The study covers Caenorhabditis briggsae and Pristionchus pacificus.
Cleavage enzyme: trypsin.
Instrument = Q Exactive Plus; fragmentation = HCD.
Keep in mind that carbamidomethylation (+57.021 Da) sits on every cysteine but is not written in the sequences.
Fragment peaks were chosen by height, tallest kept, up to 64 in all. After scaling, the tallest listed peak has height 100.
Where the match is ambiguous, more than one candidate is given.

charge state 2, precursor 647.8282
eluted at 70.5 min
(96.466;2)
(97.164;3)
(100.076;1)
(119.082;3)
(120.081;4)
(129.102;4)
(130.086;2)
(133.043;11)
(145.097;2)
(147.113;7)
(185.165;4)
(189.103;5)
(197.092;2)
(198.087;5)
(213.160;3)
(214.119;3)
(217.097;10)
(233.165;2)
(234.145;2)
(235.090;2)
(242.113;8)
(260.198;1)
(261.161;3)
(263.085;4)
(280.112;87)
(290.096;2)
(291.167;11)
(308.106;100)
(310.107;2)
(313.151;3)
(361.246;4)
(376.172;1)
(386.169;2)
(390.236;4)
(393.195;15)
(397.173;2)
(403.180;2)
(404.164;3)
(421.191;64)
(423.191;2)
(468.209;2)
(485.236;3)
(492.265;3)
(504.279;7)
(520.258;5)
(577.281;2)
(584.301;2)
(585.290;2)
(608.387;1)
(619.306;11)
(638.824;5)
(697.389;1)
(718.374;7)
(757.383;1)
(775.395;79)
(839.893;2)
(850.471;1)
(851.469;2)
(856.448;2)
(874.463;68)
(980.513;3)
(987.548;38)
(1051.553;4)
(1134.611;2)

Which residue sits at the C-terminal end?
Lysine, written K.

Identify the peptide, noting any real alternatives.
CFIVGVDNVGSK (0.99)

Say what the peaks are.
b2 308.106
a2 280.112
y8 775.395
y9 874.463
b3 421.191
y10 987.548
a3 393.195
y6 619.306
a1 133.043
y3 291.167
y1 147.113
y5 504.279
y7 718.374
parent-18(2+) 638.824
b4 520.258
y1-18 129.102
int(IV-28) 185.165
y4 390.236
F immonium 120.081
int(NV) 214.119
a4 492.265
int(IV) 213.160
int(FI) 261.161
b5 577.281
y1-17 130.086
int(FI-28) 233.165
b2-18 290.096
b3-18 403.180
y9-18 856.448
y2 234.145
y11 1134.611
int(GVDN) 386.169
y8-18 757.383

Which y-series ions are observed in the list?
y1, y2, y3, y4, y5, y6, y7, y8, y9, y10 and y11.

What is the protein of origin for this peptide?
Large ribosomal subunit protein uL10 (WBGene00112025, A0A8R1UDX0, Pristionchus pacificus), residues 94 to 105.

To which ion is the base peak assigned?
That peak, m/z 308.106, is b2: the first 2 residues (CF), charge 1+.

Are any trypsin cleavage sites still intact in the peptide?
No missed cleavages.